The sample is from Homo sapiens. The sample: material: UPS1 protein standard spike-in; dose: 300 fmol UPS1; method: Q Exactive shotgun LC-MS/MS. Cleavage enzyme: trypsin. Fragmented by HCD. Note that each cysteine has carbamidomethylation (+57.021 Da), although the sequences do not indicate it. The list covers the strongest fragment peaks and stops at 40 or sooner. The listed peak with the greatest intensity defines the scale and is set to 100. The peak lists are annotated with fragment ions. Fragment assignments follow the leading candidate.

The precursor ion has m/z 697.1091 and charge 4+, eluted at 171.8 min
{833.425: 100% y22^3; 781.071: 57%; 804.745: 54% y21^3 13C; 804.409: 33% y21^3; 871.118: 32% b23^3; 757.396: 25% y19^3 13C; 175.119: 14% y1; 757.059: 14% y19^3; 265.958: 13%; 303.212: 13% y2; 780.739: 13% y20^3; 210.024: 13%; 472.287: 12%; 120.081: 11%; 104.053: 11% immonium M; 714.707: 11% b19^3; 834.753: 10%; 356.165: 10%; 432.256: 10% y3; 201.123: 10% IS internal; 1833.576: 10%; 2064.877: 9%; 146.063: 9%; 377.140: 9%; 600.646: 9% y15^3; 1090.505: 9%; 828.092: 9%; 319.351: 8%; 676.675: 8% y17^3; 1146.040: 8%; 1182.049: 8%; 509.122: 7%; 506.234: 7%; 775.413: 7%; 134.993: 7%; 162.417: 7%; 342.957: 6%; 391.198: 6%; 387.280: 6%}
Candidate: [+43.0058]-MISAAQLLDELMGRDRNLAPDEKR
Match confidence: 0.90
Lower-ranked matches: n/a
Mods: carbamylation on the N-terminus
Elemental formula: C115H197N37O39S2
Calculated monoisotopic mass: 2784.4011 Da
Bond coverage: 10 of 23
Order not fixed by the main ion series: M1-I2, Q6-L7, L8-D9, E10-A19, P20-D21